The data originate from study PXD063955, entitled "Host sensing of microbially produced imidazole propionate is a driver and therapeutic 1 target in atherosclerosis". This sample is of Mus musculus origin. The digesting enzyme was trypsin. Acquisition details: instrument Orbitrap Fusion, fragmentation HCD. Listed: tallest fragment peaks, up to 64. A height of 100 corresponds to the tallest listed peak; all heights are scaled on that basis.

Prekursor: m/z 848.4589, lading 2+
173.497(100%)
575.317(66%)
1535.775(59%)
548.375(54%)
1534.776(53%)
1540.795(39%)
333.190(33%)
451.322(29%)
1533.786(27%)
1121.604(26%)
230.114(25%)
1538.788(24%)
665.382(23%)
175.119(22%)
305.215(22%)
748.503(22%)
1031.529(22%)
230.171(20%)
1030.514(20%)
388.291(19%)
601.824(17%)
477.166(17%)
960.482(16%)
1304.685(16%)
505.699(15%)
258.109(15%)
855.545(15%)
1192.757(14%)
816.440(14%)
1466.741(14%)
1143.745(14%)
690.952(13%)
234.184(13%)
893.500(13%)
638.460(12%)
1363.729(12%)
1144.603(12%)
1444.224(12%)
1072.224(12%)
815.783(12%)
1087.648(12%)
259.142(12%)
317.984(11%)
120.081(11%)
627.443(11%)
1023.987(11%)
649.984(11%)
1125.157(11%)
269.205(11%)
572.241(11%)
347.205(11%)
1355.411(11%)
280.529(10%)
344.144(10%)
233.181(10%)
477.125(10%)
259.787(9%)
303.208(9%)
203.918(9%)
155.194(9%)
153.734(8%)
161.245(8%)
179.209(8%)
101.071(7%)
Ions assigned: 175.119: y1, 333.190: y3, 575.317: y5, 1031.529: y9, 1304.685: y12, 665.382: b4, 893.500: b6, 1121.604: b8, 1363.729: b10, 259.142: y2-NH3, 305.215: cleaved tag
Ranked matches:
- [TMTpro]-SSSVVELDLEGTR | 0.99
Precursor error: +1.2 ppm
Intensity explained: 22%
Backbone bonds with an ion: 6 of 12
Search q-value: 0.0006
Protein: La-related protein 7 (Larp7, Q05CL8)
Protein's organism: Mus musculus
Order taken from the database: S2-V4, V5-E6, L7-D8, L9-E10, G11-T12